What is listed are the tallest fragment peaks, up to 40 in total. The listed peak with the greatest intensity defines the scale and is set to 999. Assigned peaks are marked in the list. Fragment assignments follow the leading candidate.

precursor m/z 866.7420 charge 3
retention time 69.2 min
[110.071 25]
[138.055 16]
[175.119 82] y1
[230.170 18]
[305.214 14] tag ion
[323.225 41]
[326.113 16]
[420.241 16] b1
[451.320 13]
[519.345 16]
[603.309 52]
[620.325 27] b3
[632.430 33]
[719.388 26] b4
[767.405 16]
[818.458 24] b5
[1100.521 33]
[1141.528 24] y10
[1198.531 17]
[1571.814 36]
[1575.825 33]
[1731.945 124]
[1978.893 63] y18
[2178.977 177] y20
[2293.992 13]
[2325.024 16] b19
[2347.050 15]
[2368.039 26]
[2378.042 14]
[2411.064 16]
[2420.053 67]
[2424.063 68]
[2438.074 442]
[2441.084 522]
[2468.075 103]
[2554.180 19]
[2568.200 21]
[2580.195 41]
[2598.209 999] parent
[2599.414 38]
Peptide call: [+304.2071]-DAEVVLC[+57.0215]GGTESMSQSPYSVR + a sodium ion in place of a proton (+21.982 Da) (site open)
Confidence in the match: 0.40
Could also be: none close
Measured neutral mass: 2597.204 Da

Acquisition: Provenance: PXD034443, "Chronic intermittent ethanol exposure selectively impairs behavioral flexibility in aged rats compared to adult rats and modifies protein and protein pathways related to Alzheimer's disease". In terms of species, the sample is from Rattus norvegicus. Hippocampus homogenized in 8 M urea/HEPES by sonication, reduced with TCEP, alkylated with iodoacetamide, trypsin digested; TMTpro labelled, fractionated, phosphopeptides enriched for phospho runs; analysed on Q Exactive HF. Sample details: material: hippocampus; time: aged (70 weeks old at start); tmt mix: ethanol gavage and water gavage rats; fraction: 15. The peptides result from digestion with trypsin. Instrument: Q Exactive HF.